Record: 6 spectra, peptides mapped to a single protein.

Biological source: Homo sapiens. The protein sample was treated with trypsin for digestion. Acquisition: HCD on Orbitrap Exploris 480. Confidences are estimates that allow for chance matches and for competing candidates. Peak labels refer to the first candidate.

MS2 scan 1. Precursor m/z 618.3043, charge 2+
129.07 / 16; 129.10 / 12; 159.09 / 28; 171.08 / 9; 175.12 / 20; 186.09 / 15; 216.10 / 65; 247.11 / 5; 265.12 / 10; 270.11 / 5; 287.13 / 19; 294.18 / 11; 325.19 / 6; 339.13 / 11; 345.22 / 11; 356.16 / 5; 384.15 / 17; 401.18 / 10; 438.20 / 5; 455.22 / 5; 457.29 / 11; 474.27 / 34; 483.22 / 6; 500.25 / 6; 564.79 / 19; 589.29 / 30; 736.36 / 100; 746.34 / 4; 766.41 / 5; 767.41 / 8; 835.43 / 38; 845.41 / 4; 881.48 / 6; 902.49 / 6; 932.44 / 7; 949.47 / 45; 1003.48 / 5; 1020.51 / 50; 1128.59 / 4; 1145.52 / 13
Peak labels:
  175.12 y1
  345.22 y3
  474.27 y4
  589.29 y5
  736.36 y6
  835.43 y7
  949.47 y8
  1020.51 y9
  216.10 b2
  287.13 b3
  401.18 b4
  500.25 b5
  932.44 y8-NH3
  1003.48 y9-NH3
  270.11 b3-NH3
  384.15 b4-NH3
  483.22 b5-NH3
  186.09 int. NA
Likeliest peptide: TNANVFDEAVR
Probability: 0.99

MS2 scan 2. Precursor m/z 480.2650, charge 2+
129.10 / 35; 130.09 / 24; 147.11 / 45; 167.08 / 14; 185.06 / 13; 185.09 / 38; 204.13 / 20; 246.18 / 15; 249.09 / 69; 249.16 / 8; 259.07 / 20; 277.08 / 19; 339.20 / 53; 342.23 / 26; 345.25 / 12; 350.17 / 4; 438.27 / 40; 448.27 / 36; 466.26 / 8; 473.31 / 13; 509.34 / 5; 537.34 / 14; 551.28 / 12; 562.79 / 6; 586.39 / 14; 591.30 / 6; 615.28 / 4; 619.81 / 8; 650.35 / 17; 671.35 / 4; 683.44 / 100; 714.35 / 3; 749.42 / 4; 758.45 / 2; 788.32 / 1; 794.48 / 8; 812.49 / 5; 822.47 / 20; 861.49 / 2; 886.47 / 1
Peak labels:
  147.11 y1
  246.18 y2
  345.25 y3
  473.31 y4
  586.39 y5
  683.44 y6
  342.23 y6^2
  812.49 y7
  277.08 b2
  615.28 b5
  714.35 b6
  129.10 y1-H2O
  130.09 y1-NH3
  794.48 y7-H2O
  259.07 b2-H2O
  551.28 b5-CH4SO
  650.35 b6-CH4SO
  749.42 b7-CH4SO
  249.09 a2
  448.27 p-CH4SO^2
  339.20 int. PLQ
  438.27 int. PLQV
  537.34 int. PLQVV
Likeliest peptide: M(ox)EPLQVVK
Probability: 0.99

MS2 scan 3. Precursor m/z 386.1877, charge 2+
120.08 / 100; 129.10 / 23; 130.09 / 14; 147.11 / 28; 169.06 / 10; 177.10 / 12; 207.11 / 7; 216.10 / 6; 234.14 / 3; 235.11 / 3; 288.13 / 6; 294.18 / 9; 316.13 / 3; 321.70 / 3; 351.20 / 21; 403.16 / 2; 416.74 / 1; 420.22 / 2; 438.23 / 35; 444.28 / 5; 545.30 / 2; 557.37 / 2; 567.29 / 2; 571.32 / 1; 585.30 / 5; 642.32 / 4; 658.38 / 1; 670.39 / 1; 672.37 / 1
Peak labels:
  147.11 y1
  294.18 y2
  351.20 y3
  438.23 y4
  585.30 y5
  642.32 y6
  129.10 y1-H2O
  130.09 y1-NH3
  420.22 y4-H2O
  169.06 b2-H2O
  316.13 b3-H2O
  403.16 b4-H2O
  207.11 int. FS-CO
  235.11 int. FS
  120.08 imm. F
Likeliest peptide: EGFSGFK
Probability: 0.99

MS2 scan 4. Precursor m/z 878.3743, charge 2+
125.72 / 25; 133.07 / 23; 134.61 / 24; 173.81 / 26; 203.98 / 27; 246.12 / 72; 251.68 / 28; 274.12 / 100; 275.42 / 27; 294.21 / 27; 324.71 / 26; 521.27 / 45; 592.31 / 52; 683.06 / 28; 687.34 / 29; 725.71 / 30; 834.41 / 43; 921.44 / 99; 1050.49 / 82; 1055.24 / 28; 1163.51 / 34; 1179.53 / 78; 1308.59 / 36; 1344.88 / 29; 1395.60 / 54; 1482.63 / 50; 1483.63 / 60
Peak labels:
  521.27 y5
  592.31 y6
  834.41 y8
  921.44 y9
  1050.49 y10
  1179.53 y11
  1395.60 y13
  1482.63 y14
  274.12 b2
  246.12 a2
  1483.63 y14 iso1
Likeliest peptide: SWSSEEESNQATGTSR
Probability: 0.99

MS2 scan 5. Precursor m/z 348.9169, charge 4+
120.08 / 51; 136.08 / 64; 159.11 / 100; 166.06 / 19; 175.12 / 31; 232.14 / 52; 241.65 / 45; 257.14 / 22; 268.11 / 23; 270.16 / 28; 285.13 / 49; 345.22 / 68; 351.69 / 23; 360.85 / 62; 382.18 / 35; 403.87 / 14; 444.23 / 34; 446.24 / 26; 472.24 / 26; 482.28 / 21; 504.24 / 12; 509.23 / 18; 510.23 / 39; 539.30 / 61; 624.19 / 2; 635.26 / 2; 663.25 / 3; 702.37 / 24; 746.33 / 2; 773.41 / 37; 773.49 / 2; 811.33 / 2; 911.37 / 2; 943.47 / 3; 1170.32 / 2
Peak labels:
  175.12 y1
  232.14 y2
  345.22 y3
  482.28 y4
  241.65 y4^2
  539.30 y5
  270.16 y5^2
  702.37 y6
  351.69 y6^2
  773.41 y7
  504.24 y9^2
  382.18 y10^3
  911.37 b8
  943.47 y9-CH4SO
  472.24 y9-CH4SO^2
  257.14 int. FH-CO
  285.13 int. FH
  120.08 imm. F
  136.08 imm. Y
Likeliest peptide: TFHSM(ox)AYGHIGR
Probability: 0.99

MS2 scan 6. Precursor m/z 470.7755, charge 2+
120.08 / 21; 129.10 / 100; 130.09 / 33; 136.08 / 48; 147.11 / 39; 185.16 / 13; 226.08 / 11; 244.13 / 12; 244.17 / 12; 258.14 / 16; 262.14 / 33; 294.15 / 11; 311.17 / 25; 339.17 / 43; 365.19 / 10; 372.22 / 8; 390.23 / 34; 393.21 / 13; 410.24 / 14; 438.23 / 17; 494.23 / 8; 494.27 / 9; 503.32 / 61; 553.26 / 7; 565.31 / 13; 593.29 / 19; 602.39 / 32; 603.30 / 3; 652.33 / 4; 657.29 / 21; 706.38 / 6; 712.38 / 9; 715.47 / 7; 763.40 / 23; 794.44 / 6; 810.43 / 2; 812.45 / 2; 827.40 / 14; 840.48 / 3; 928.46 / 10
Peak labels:
  147.11 y1
  262.14 y2
  390.23 y3
  503.32 y4
  602.39 y5
  715.47 y6
  226.08 b2
  339.17 b3
  438.23 b4
  794.44 b7
  129.10 y1-H2O
  130.09 y1-NH3
  244.13 y2-H2O
  372.22 y3-H2O
  311.17 a3
  410.24 a4
Likeliest peptide: (pyro)-QNLVIKDK
Probability: 0.99

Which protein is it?
F-box DNA helicase 1 (FBH1, Q8NFZ0).

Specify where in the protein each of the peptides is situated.
SWSSEEESNQATGTSR (124-139), MEPLQVVK (453-460), TFHSMAYGHIGR (510-521), TNANVFDEAVR (750-760), QNLVIKDK (800-807), EGFSGFK (816-822).

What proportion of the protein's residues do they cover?
They cover 6% of the protein, 62 of its 1043 residues.